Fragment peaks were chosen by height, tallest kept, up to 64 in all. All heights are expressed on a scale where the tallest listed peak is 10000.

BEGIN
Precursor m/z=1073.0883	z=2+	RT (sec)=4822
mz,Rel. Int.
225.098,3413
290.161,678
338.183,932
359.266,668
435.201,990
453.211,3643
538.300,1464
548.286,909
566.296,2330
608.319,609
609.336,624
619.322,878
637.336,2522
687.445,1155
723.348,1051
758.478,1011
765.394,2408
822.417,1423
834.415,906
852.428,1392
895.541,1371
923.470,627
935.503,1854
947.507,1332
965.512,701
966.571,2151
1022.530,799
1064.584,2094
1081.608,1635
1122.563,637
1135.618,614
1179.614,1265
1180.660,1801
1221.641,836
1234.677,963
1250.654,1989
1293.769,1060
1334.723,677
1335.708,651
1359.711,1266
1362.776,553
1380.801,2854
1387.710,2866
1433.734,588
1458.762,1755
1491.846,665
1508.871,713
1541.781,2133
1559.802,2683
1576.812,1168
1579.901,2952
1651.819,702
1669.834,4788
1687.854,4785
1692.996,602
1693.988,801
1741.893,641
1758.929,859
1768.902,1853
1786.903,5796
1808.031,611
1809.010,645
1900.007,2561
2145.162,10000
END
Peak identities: 359.27 is y3, 687.45 is y6, 758.48 is y7, 895.54 is y8, 966.57 is y9, 1081.61 is y10, 1180.66 is y11, 1293.77 is y12, 1380.80 is y13, 1508.87 is y14, 1579.90 is y15, 1693.00 is y16, 1808.03 is y17, 225.10 is b2, 338.18 is b3, 453.21 is b4, 566.30 is b5, 637.34 is b6, 765.39 is b7, 852.43 is b8, 965.51 is b9, 1064.58 is b10, 1179.61 is b11, 1250.65 is b12, 1387.71 is b13, 1458.76 is b14, 1559.80 is b15, 1687.85 is b16, 1786.90 is b17, 1900.01 is b18, 1362.78 is y13-H2O, 1491.85 is y14-NH3, 435.20 is b4-H2O, 548.29 is b5-H2O, 619.32 is b6-H2O, 834.42 is b8-H2O, 947.51 is b9-H2O, 1541.78 is b15-H2O, 1669.83 is b16-H2O, 1768.90 is b17-H2O, 538.30 is a5, 609.34 is a6, 1359.71 is a13, 1758.93 is a17, 1693.99 is y16 isotope
Potential peptides:
1) HSIDLAQSIVDAHATQVLVK - 99%
Mods: none; Calculated mass: 2144.1590 Da; Share of listed intensity explained: 76%; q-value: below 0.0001; From protein: Sperm-associated antigen 6 (g.19714, A0A1B6F7E2); Observed mass: 2144.162 Da; Residues whose order the peaks leave open: H1-S2, V19-K20

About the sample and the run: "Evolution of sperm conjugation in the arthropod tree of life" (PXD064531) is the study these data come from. Sample conditions: organism: Cuerna striata; material: spermatostyles (pooled from several males); extract: SDS-PAGE gel slice, in-gel tryptic digest; fraction: gel slice 2. The proteins had been digested by trypsin. Tandem mass spectra were obtained on Orbitrap Fusion Lumos.